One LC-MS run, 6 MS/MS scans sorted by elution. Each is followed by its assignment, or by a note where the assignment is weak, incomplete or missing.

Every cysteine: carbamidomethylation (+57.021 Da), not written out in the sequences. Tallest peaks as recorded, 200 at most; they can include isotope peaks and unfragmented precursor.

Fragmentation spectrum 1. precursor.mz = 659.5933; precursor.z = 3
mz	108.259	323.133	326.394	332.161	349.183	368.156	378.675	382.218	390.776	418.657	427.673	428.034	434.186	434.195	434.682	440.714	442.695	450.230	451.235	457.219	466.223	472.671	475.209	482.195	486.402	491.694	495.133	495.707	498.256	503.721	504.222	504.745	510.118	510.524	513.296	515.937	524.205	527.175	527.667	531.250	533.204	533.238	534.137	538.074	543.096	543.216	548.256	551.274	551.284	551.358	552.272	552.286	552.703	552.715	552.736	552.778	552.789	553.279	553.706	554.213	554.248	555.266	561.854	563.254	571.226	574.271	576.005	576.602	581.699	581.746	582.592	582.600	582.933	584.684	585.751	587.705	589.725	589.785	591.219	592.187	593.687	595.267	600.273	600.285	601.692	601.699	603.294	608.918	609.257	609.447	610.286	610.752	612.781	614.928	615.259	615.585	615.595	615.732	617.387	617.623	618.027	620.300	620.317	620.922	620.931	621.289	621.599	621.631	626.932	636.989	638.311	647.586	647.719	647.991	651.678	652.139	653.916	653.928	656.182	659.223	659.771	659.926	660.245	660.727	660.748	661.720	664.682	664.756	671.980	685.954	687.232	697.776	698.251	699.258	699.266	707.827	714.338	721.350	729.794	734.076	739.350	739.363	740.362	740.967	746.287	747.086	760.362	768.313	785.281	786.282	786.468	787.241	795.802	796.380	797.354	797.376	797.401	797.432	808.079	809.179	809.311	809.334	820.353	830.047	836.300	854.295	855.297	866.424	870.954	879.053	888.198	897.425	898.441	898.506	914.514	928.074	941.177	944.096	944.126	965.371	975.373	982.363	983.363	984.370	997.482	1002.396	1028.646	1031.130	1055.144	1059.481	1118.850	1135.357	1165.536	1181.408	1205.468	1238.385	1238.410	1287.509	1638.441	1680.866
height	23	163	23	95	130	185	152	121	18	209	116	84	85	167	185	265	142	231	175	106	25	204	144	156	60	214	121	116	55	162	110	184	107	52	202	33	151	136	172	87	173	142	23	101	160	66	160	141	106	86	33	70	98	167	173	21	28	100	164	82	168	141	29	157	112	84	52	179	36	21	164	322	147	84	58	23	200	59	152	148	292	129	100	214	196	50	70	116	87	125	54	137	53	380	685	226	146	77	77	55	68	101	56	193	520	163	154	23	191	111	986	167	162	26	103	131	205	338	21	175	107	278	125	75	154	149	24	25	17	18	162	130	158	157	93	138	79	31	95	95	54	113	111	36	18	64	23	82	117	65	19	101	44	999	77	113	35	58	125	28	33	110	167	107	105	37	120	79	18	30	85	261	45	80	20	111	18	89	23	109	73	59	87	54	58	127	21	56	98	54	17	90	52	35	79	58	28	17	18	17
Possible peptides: {"S[Phospho]RTGSESS[Phospho]QTGTSTTSSR": 0.35, "SRTGS[Phospho]ESS[Phospho]QTGTSTTSSR": 0.30, "SRT[Phospho]GSESS[Phospho]QTGTSTTSSR": 0.15}
The peaks do not settle the modification site.
Annotation under the best match: 796.380 y8, 638.311 y6, 897.425 y9, 450.230 y4, 653.916 precursor-NH3+++, 626.932 precursor-H3PO4+++, 621.289 y6-NH3, 698.251 b6, 661.720 b12-NH3++, 551.274 y5, 349.183 y3, 785.281 b7, 739.363 y7, 797.376 y8 isotope, 620.300 y6-H2O, 600.273 b6-H3PO4, 786.282 b7 isotope, 982.363 b9-H3PO4, 854.295 b8-H3PO4, 721.350 y7-H2O, 1238.410 b11, 664.756 b13-H3PO4++

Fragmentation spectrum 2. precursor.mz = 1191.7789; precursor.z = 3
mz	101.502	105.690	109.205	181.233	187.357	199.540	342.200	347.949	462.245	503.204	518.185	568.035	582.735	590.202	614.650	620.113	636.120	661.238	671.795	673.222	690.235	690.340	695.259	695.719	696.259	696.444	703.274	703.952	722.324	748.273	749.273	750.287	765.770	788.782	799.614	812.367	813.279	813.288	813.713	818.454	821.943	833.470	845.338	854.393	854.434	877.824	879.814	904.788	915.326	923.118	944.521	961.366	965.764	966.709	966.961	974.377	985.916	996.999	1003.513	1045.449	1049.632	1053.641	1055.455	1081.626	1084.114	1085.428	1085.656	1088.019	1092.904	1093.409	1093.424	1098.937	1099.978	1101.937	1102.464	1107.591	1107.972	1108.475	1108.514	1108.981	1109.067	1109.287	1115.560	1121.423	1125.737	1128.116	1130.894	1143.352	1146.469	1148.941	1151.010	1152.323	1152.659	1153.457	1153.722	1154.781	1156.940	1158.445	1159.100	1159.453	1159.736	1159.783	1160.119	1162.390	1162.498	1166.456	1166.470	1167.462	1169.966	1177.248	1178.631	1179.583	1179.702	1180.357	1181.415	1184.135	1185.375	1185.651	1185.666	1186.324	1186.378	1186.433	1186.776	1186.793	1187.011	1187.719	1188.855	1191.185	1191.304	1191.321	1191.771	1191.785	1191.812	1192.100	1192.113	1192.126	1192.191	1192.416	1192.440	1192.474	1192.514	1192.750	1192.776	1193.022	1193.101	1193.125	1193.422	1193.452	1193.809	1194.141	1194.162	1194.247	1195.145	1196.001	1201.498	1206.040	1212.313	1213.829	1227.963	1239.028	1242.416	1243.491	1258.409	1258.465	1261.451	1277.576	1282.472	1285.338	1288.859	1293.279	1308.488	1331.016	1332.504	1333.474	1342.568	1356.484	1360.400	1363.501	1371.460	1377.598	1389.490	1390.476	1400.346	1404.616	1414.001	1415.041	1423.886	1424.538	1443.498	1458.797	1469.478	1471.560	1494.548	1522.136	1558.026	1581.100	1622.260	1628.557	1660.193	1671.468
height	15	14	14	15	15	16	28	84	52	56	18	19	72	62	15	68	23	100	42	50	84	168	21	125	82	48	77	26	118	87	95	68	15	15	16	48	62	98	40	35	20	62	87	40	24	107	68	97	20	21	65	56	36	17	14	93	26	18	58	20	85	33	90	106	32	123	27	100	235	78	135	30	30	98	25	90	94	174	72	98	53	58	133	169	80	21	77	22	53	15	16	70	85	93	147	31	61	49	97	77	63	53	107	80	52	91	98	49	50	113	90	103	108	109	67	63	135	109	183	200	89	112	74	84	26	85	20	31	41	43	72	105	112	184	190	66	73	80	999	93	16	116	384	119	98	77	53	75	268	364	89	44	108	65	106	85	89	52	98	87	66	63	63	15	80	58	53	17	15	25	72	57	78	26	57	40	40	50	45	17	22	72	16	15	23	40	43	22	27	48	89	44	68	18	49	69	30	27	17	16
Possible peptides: {"EGGGDSSASS[Phospho]PTEEEQEQGEIGACS[Phospho]DEGTAQEGK": 0.50, "EGGGDSSASSPT[Phospho]EEEQEQGEIGACS[Phospho]DEGTAQEGK": 0.05}
The peaks do not settle the modification site.
Annotation under the best match: 1092.904 y20-H2O++, 1192.100 precursor+++ isotope, 690.340 y7, 1093.424 y20-NH3++, 661.238 b8, 1101.937 y20++, 1159.100 precursor-H3PO4+++, 1166.456 y21++, 748.273 b9, 1261.451 y11, 1093.409 y20-H2O++ isotope, 1191.771 precursor+++, 1242.416 b13, 590.202 b7, 1371.460 b14, 1628.557 b16, 1389.490 y13, 695.259 y13++, 1404.616 y14-H3PO4

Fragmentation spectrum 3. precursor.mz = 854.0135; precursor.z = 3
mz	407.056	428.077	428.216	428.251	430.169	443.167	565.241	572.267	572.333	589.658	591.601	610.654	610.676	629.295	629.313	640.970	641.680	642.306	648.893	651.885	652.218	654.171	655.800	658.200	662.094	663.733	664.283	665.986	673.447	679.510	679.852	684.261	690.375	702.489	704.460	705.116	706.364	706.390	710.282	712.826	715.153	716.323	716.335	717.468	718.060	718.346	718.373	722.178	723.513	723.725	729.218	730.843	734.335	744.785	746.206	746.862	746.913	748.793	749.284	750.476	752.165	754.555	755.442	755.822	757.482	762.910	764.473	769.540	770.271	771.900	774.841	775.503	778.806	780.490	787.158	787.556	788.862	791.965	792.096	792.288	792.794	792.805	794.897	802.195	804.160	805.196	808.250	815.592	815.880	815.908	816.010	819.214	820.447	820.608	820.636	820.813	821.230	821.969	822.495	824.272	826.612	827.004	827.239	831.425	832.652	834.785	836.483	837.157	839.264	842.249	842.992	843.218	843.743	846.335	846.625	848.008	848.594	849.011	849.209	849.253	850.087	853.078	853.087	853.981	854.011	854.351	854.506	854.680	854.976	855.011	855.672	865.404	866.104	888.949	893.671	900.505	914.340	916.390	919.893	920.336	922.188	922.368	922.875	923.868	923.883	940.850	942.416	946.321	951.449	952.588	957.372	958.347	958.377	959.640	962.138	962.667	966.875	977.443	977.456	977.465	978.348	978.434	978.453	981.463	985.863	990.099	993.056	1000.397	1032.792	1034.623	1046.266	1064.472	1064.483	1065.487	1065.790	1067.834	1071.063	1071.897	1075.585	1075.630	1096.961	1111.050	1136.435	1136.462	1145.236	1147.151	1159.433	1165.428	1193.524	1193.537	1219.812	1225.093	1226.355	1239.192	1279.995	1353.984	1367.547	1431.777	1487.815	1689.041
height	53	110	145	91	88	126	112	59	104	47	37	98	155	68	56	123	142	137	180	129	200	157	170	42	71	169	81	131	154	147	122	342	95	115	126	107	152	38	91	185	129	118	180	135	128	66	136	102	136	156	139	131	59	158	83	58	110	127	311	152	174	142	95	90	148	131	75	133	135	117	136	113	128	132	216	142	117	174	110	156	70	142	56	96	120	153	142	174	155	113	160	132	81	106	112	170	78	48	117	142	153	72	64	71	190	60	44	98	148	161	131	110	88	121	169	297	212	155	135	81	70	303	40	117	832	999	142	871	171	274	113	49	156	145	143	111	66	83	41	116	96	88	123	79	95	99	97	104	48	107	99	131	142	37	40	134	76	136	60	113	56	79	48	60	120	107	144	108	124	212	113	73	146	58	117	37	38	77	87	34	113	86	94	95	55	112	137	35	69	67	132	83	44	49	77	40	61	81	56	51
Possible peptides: {"QDHPSSMGVY[Phospho]GQESGGFSGPGENR": 0.85}
Precursor error: +2.5 ppm; Intensity explained: 20%
Annotation: 854.351 precursor+++ isotope, 854.680 precursor+++ 2nd isotope, 854.011 precursor+++, 684.261 b12++, 848.008 precursor-H2O+++, 855.011 precursor+++ 3rd isotope, 716.335 y7, 820.813 b15++, 1064.483 y11, 977.443 y10, 748.793 b13++, 565.241 b5, 957.372 b18-H2O++, 1136.435 b22++, 922.368 b9-NH3, 1193.524 y12, 629.295 y6, 914.340 b17-NH3++, 1065.487 y11 isotope

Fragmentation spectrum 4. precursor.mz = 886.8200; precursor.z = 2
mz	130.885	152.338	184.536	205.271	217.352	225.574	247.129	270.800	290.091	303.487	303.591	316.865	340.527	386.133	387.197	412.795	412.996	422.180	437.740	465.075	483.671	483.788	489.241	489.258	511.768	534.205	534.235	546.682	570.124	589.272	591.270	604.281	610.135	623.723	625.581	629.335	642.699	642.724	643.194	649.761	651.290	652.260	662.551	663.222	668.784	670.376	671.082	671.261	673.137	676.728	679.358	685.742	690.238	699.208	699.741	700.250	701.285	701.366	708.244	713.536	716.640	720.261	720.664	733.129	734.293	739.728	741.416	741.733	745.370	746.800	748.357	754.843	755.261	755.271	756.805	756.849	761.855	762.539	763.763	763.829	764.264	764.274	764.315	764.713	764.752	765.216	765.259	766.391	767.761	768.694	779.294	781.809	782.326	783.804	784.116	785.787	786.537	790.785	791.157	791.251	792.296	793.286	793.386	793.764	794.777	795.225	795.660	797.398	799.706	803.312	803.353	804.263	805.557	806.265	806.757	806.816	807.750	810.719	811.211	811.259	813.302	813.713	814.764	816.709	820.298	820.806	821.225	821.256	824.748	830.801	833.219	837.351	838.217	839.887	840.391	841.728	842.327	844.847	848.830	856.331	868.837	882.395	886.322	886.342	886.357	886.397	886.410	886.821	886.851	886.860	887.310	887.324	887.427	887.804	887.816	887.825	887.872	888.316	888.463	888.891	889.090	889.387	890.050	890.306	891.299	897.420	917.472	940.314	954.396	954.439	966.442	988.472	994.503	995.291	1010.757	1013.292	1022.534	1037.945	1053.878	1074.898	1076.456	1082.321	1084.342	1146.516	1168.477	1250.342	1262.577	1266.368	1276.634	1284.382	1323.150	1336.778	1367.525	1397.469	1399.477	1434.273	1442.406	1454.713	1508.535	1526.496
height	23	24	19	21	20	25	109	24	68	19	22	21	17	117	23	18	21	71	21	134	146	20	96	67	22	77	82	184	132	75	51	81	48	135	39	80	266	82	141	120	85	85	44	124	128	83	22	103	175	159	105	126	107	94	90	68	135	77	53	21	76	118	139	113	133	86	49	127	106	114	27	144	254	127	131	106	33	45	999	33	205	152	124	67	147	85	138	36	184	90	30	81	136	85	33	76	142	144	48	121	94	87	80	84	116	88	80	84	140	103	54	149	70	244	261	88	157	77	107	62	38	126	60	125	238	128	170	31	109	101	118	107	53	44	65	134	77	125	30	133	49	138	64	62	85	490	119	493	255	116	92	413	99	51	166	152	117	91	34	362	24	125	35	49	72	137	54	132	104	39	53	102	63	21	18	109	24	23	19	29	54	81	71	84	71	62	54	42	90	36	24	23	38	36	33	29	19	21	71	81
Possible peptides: {"NSATCHS[Phospho]EDSDLEID": 0.90}
Precursor error: +0.6 ppm; Intensity explained: 17%
Annotation: 763.763 b13++, 886.821 precursor++, 642.699 b11++, 820.298 b14++, 764.264 b13++ isotope, 821.225 b7-NH3, 820.806 b14++ isotope, 247.129 y2, 690.238 b12-H2O++, 671.261 b6, 604.281 y5, 1082.321 b9, 1526.496 b13, 534.205 b5, 489.258 y4, 1266.368 b11-H2O, 1284.382 b11, 1397.469 b12, 1399.477 y11

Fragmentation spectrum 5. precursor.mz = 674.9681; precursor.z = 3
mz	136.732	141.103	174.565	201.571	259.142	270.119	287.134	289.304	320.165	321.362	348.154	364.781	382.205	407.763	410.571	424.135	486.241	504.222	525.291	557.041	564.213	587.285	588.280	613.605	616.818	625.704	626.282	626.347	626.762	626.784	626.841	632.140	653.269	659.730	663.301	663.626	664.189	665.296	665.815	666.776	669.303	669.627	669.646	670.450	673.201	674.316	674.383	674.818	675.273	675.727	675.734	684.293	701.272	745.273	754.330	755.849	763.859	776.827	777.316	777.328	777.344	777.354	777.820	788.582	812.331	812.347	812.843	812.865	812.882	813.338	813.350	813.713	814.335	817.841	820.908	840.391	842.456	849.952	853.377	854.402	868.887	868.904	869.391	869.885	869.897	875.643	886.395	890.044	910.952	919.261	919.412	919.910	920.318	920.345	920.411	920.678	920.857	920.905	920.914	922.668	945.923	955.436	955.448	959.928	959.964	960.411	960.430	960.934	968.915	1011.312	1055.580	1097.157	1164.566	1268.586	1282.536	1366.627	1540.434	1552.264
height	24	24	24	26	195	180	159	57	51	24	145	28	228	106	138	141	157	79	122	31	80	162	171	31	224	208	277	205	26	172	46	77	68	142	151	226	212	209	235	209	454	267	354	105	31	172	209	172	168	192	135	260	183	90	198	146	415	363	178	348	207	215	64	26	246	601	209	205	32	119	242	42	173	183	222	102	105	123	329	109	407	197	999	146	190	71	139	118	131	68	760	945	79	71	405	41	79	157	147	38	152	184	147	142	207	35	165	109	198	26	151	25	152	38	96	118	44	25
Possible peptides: {"NATLAWDSSHSSIQNS[Phospho]PK": 0.90}
Precursor error: -1.0 ppm; Intensity explained: 32%
Annotation: 919.910 y16++ isotope, 919.412 y16++, 812.347 y14++, 669.303 precursor-NH3+++, 868.887 y15++, 920.411 y16++ 2nd isotope, 776.827 y13++, 777.328 y13++ isotope, 853.377 y7, 626.282 y11++, 382.205 b4-H2O, 812.843 y14++ isotope, 259.142 a3, 626.784 y11++ isotope, 287.134 b3, 920.905 y16++ 3rd isotope, 945.923 y17-H2O++, 813.338 y14++ 2nd isotope, 653.269 y5, 1268.586 y12-H3PO4

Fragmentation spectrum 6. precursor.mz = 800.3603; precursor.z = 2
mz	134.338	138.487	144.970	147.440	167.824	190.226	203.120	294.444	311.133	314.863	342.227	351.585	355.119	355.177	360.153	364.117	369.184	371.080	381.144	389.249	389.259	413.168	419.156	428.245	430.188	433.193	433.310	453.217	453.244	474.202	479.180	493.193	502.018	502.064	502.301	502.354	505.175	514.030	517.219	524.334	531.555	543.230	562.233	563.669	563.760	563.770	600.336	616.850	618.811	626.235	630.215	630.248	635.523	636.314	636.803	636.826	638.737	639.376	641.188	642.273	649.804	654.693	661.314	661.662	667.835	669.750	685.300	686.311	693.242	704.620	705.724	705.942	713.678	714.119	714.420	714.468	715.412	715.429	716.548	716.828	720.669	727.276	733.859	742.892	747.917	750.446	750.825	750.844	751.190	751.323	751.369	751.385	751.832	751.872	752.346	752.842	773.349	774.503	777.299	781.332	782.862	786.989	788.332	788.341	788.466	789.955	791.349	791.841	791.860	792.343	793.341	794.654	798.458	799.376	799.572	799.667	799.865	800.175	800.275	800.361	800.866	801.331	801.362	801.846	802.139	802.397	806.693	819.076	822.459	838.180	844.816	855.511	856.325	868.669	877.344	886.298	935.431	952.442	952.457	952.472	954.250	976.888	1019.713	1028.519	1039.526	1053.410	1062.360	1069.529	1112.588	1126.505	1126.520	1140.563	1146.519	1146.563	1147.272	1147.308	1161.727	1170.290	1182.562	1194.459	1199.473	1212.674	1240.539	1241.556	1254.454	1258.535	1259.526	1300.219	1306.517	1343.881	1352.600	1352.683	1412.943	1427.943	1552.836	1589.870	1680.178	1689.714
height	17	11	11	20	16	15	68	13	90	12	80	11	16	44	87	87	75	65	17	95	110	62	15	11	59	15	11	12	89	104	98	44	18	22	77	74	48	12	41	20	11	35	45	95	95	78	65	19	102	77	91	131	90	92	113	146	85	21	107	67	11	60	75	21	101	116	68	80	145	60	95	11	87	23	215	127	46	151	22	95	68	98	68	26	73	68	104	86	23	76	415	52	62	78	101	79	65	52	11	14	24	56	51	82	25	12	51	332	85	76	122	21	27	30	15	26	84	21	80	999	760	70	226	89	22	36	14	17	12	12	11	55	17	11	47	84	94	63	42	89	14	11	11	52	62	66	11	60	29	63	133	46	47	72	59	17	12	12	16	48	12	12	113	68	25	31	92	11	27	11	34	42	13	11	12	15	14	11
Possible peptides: {"VMENSSGT[Phospho]PDILTR": 0.70, "VMENSS[Phospho]GTPDILTR": 0.20, "VMENS[Phospho]SGTPDILTR": 0.10}
The peaks do not settle the modification site.
Annotation under the best match: 800.361 precursor++, 800.866 precursor++ isotope, 751.369 precursor-H3PO4++, 791.841 precursor-NH3++, 801.362 precursor++ 2nd isotope, 714.420 y6, 715.429 y6 isotope, 1126.520 y10, 630.248 b6-H2O, 1240.539 y11, 474.202 b4, 750.825 y13++, 389.249 y3, 563.760 y10++, 935.431 y8-NH3, 636.314 y12-H3PO4++, 360.153 b3, 886.298 b8, 751.872 precursor-H3PO4++ isotope, 751.323 y13++ isotope, 792.343 precursor-NH3++ isotope, 203.120 a2, 685.300 y12++, 600.336 y5-NH3, 1028.519 y10-H3PO4, 788.332 b8-H3PO4, 791.349 precursor-H2O++, 1194.459 b11-NH3, 952.457 y8, 543.230 b5-H2O, 1352.600 y12-NH3, 1306.517 b12-H2O

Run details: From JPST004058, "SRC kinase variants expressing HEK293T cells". Sample source (organism): Homo sapiens. Sample conditions: strain: HEK293T; material: cell lysate; extract: TiO2 phosphopeptide enrichment. Protease: trypsin.